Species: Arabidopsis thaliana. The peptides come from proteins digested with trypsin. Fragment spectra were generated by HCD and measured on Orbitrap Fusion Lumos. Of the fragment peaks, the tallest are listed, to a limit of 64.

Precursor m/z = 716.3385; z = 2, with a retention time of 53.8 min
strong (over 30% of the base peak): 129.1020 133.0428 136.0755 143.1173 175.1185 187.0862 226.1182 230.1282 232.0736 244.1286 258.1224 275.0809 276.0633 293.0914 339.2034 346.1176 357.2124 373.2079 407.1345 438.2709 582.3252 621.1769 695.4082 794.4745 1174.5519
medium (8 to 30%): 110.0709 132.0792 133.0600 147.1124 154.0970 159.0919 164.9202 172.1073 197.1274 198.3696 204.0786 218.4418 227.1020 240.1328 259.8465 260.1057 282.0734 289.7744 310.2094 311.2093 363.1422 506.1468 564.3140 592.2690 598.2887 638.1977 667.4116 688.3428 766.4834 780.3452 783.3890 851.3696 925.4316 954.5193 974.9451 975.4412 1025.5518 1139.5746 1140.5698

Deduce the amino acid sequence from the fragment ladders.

The precursor ion at m/z 716.3385 carries charge 2+, so its neutral mass is 1430.662 Da.

Series: y; read from: C-terminus; start: water plus a proton (19.018):
y1 133.0600: +114.0422 = N
y2 293.0914: +160.0314 = C(+57.02)
y3 407.1345: +114.0431 = N
y5 638.1977: +231.0632 = a gap, perhaps A + C(+57.02)
Last y -> MH+ (whole peptide): 793.47 = a gap that this step does not resolve

b series, N-terminal end first, starting from the mass of a proton (1.007):
b2 244.1286: +243.1213 = a gap, perhaps D + K, or R + S
b3 357.2124: +113.0838 = L/I
b5 582.3252: +225.1128 = a gap, perhaps P + Q
b6 695.4082: +113.0830 = L/I
b7 794.4745: +99.0663 = V
b8 954.5193: +160.0448 = C(+57.02)
b9 1025.5518: +71.0325 = A
Last b -> MH+ - H2O (whole peptide): 388.11 = a gap that this step does not resolve

That gives [243.1213 Da]L[225.1128 Da]LVC(cam)ANC(cam)N; these steps do not settle the rest. L = Leu or Ile.

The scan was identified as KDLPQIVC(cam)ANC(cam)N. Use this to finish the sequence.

243.1213: KD, 243.122 by calculation
225.1128: PQ, 225.111 by calculation
Its calculated mass is 1430.665 Da, and the precursor gives 1430.662.

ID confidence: confident
Fragment ions: 133.0600 y1, 293.0914 y2, 407.1345 y3, 638.1977 y5, 244.1286 b2, 357.2124 b3, 582.3252 b5, 695.4082 b6, 794.4745 b7, 954.5193 b8, 1025.5518 b9, 1139.5746 b10, 275.0809 y2-H2O, 276.0633 y2-NH3, 621.1769 y5-NH3, 226.1182 b2-H2O, 227.1020 b2-NH3, 339.2034 b3-H2O, 564.3140 b5-H2O, 667.4116 a6, 766.4834 a7, 346.1176 int. C(cam)AN, 438.2709 int. PQIV, 506.1468 int. C(cam)ANC(cam), 133.0428 Imm-C(cam), 1140.5698 b10 13C